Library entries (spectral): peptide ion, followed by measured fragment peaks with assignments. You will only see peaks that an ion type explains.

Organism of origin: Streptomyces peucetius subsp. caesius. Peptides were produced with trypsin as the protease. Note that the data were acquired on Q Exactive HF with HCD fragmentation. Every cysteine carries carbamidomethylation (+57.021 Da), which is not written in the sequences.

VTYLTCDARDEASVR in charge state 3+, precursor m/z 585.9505
- 136.076 | 100.0 <imm Y>;
- 158.093 | 11.2 <y1-17>;
- 173.129 | 49.4 <a2>;
- 175.119 | 63.3 <y1>;
- 183.114 | 14.6 <b2-18>;
- 201.123 | 30.1 <b2>;
- 215.138 | 5.7 <internal LT>;
- 237.124 | 30.5 <internal TY-28>;
- 249.160 | 29.9 <internal YL-28>;
- 257.160 | 6.1 <y2-17>;
- 265.119 | 10.1 <internal TY>;
- 274.188 | 6.8 <y2>;
- 277.156 | 8.6 <internal YL>;
- 346.176 | 22.6 <b3-18>;
- 377.114 | 4.9 <internal TCD>;
- 432.259 | 20.5 <y4>;
- 452.237 | 70.2 <y8^2>;
- 509.749 | 8.8 <y9^2>;
- 561.300 | 23.9 <y5>;
- 589.765 | 15.0 <y10^2>;
- 631.777 | 6.7 <y11-17^2>;
- 640.289 | 85.4 <y11^2>;
- 676.327 | 14.8 <y6>;
- 687.825 | 5.5 <y12-18^2>;
- 696.831 | 74.5 <y12^2>;
- 778.362 | 93.0 <y13^2>;
- 819.877 | 4.9 <y14-18^2>;
- 820.381 | 6.5 <y14-17^2>;
- 828.887 | 51.3 <y14^2>;
- 886.432 | 8.2 <y8-17>;
- 1001.459 | 5.7 <y9-17>;
- 1161.498 | 5.6 <y10-17>;
- 1262.535 | 7.6 <y11-17>
P(correct): 0.99

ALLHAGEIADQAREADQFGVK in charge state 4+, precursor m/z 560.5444
- 157.134 | 54.1 <a2>;
- 159.075 | 7.3 <internal GE-28>;
- 181.108 | 11.3 <internal HA-28>;
- 185.128 | 20.1 <b2>;
- 187.072 | 10.1 <internal GE>;
- 209.102 | 14.6 <internal HA>;
- 223.156 | 10.1 <internal LH-28>;
- 243.134 | 5.1 <internal EI>;
- 246.181 | 12.4 <y2>;
- 251.151 | 51.7 <internal LH>;
- 258.107 | 5.3 <internal AGE>;
- 303.204 | 29.0 <y3>;
- 322.187 | 19.0 <internal LHA>;
- 364.236 | 10.2 <internal LLH>;
- 395.168 | 17.3 <internal HAGE>;
- 407.275 | 8.7 <a4>;
- 435.274 | 24.5 <b4>;
- 450.268 | 11.3 <y4>;
- 506.309 | 16.6 <b5>;
- 563.326 | 13.3 <b6>;
- 578.329 | 20.8 <y5>;
- 616.306 | 6.6 <y11-17^2>;
- 616.805 | 8.7 <y11-17^2 iso1>;
- 624.819 | 34.7 <y11^2>;
- 647.987 | 23.5 <y18^3>;
- 664.376 | 18.7 <a7>;
- 682.334 | 45.6 <y12^2>;
- 692.372 | 100.0 <b7>;
- 717.853 | 60.8 <y13^2>;
- 764.393 | 7.2 <y7>;
- 774.389 | 11.2 <y14^2>;
- 805.456 | 21.1 <b8>;
- 867.423 | 17.0 <y16^2>;
- 894.440 | 8.3 <y17-17^2>;
- 902.940 | 25.9 <y17^2>
P(correct): 0.99

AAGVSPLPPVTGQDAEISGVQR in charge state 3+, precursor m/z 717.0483
- 157.097 | 7.6 <internal GV>;
- 159.077 | 10.1 <internal TG>;
- 175.119 | 31.8 <y1>;
- 183.149 | 10.2 <internal PL-28>;
- 197.128 | 9.7 <internal PV>;
- 200.104 | 25.1 <b3>;
- 201.087 | 7.6 <internal AE>;
- 211.144 | 8.2 <internal PL>;
- 244.129 | 9.0 <internal GVS>;
- 269.124 | 8.0 <internal TGQ-18>;
- 271.176 | 21.4 <a4>;
- 286.150 | 9.9 <y2-17>;
- 287.135 | 12.0 <internal TGQ>;
- 294.182 | 21.4 <internal PPV>;
- 298.175 | 10.2 <internal SPL>;
- 299.171 | 13.2 <b4>;
- 303.177 | 12.3 <y2>;
- 315.166 | 7.4 <internal AGVS>;
- 386.201 | 15.3 <b5>;
- 395.228 | 10.5 <internal SPLP>;
- 402.159 | 10.3 <internal TGQD>;
- 459.268 | 46.6 <y4>;
- 546.299 | 100.0 <y5>;
- 568.345 | 10.7 <a7>;
- 578.327 | 10.6 <b7-18>;
- 580.305 | 10.5 <internal PPVTGQ>;
- 596.343 | 30.1 <b7>;
- 659.384 | 58.8 <y6>;
- 728.871 | 8.7 <y14^2>;
- 768.391 | 10.5 <y15-18^2>;
- 777.400 | 64.0 <y15^2>;
- 788.426 | 41.3 <y7>;
- 859.466 | 38.2 <y8>;
- 889.514 | 13.7 <b10>;
- 974.489 | 38.5 <y9>;
- 1260.613 | 13.5 <y12>;
- 1456.729 | 8.3 <y14>
P(correct): 0.99

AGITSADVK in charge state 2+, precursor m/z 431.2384
- 72.082 | 7.6 <imm V>;
- 74.061 | 5.3 <imm T>;
- 84.082 | 9.1 <imm K-17>;
- 86.097 | 100.0 <imm L/I>;
- 101.071 | 5.6 <a2>;
- 129.067 | 5.6 <b2>;
- 129.103 | 27.3 <y1-18>;
- 130.086 | 3.9 <y1-17>;
- 143.118 | 8.1 <internal GI-28>;
- 147.112 | 14.1 <y1>;
- 171.113 | 3.9 <internal GI>;
- 187.146 | 4.4 <internal IT-28>;
- 189.087 | 3.3 <internal TS>;
- 215.138 | 3.4 <internal IT>;
- 228.172 | 9.3 <y2-18>;
- 242.150 | 4.9 <b3>;
- 246.182 | 17.5 <y2>;
- 260.145 | 3.3 <y5^2>;
- 274.103 | 5.8 <internal SAD>;
- 375.150 | 6.6 <internal TSAD>;
- 519.281 | 8.9 <y5>;
- 620.327 | 20.6 <y6>
P(correct): 0.98

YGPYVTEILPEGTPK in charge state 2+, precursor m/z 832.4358
- 127.087 | 8.1 <internal GP-28>;
- 129.102 | 14.2 <y1-18>;
- 136.076 | 44.7 <imm Y>;
- 147.113 | 10.7 <y1>;
- 155.082 | 20.8 <internal GP>;
- 221.093 | 6.3 <b2>;
- 226.154 | 8.5 <y2-18>;
- 227.102 | 7.4 <internal PE>;
- 231.097 | 7.1 <internal TE>;
- 233.129 | 88.9 <internal PY-28>;
- 244.166 | 43.9 <y2>;
- 261.123 | 63.3 <internal PY>;
- 290.149 | 15.8 <a3>;
- 318.146 | 49.9 <b3>;
- 344.182 | 9.8 <internal TEI>;
- 360.191 | 16.9 <internal PYV>;
- 384.223 | 14.3 <y4-18>;
- 385.171 | 20.5 <internal PEGT>;
- 402.234 | 14.1 <y4>;
- 417.212 | 17.7 <internal GPYV>;
- 453.214 | 40.9 <a4>;
- 481.206 | 14.1 <b4>;
- 552.281 | 25.4 <a5>;
- 580.280 | 7.7 <b5>;
- 610.319 | 21.5 <y6-18>;
- 628.331 | 100.0 <y6>;
- 703.364 | 8.3 <internal PYVTEI>;
- 741.413 | 36.1 <y7>;
- 854.492 | 31.2 <y8>;
- 965.519 | 7.6 <y9-18>;
- 983.541 | 29.2 <y9>;
- 1066.581 | 17.9 <y10-18>;
- 1084.588 | 91.4 <y10>;
- 1165.641 | 6.4 <y11-18>;
- 1183.655 | 37.2 <y11>;
- 1346.715 | 11.2 <y12>
P(correct): 0.99

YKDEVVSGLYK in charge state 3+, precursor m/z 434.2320
- 102.055 | 9.3 <imm E>;
- 129.102 | 84.5 <y1-18>;
- 130.087 | 22.5 <y1-17>;
- 136.076 | 100.0 <imm Y>;
- 147.113 | 39.4 <y1>;
- 159.113 | 18.8 <internal VS-28>;
- 187.107 | 8.6 <internal VS>;
- 217.082 | 6.7 <internal DE-28>;
- 244.129 | 10.0 <internal KD>;
- 245.076 | 19.8 <internal DE>;
- 258.145 | 38.9 <internal SGL>;
- 292.166 | 23.6 <b2>;
- 310.176 | 60.6 <y2>;
- 344.143 | 20.9 <internal DEV>;
- 389.183 | 5.6 <b3-18>;
- 407.191 | 5.3 <b3>;
- 423.259 | 10.0 <y3>;
- 472.237 | 14.6 <internal KDEV>;
- 480.284 | 27.9 <y4>;
- 536.235 | 13.6 <b4>;
- 567.315 | 90.0 <y5>;
- 607.310 | 9.9 <a5>;
- 617.293 | 10.2 <b5-18>;
- 635.303 | 25.0 <b5>;
- 666.380 | 19.9 <y6>
P(correct): 0.99